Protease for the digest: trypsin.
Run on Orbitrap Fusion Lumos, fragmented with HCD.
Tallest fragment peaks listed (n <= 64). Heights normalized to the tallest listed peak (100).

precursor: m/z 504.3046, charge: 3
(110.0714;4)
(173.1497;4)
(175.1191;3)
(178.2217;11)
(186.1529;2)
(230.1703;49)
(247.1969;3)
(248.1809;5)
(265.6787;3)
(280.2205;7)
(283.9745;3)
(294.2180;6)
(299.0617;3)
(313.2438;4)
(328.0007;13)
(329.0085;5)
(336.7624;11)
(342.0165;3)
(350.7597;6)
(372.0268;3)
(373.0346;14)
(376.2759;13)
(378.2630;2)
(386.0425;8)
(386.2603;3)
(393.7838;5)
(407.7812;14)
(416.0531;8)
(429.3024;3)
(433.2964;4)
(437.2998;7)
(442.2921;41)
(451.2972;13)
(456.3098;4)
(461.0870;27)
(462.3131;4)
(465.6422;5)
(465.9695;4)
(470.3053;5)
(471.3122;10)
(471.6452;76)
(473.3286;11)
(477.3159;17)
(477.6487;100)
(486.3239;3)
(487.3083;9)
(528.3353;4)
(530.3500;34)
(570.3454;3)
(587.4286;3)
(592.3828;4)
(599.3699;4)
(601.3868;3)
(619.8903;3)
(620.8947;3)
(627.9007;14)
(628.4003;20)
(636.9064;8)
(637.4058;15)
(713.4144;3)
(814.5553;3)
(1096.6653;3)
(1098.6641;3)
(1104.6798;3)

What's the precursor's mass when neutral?
Applying (m/z − 1.00728) × 3 yields 1509.892 Da.

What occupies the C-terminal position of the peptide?
Lysine, symbol K.

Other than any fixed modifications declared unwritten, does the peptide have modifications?
Yes. To be listed: a TMT 6/10/11-plex tag on the N-terminus, a TMT 6/10/11-plex tag on K1, phosphorylation on S4 and a TMT 6/10/11-plex tag on K7.

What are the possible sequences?
1. [+229.1629]-K[+229.1629]LNS[+79.9663]PGK[+229.1629] (99%)

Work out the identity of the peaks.
376.2759 (y1), 433.2964 (y2), 530.3500 (y3), 265.6787 (y3²⁺), 587.4286 (b1), 294.2180 (b1²⁺), 350.7597 (b2²⁺), 814.5553 (b3), 407.7812 (b3²⁺), 599.3699 (y4-H3PO4), 713.4144 (y5-H3PO4), 442.2921 (b4-H3PO4²⁺), 471.6452 (prec-H3PO4³⁺), 230.1703 (cleaved tag)

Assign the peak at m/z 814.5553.
The ion at m/z 814.5553 is b3, corresponding to the first 3 residues (KLN), charge 1+.

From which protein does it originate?
ATPase family AAA domain-containing protein 5 (Atad5, Q4QY64), residues 1191 to 1197.

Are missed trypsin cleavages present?
1 skipped, after K1.

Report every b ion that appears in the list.
b1, b2 and b3.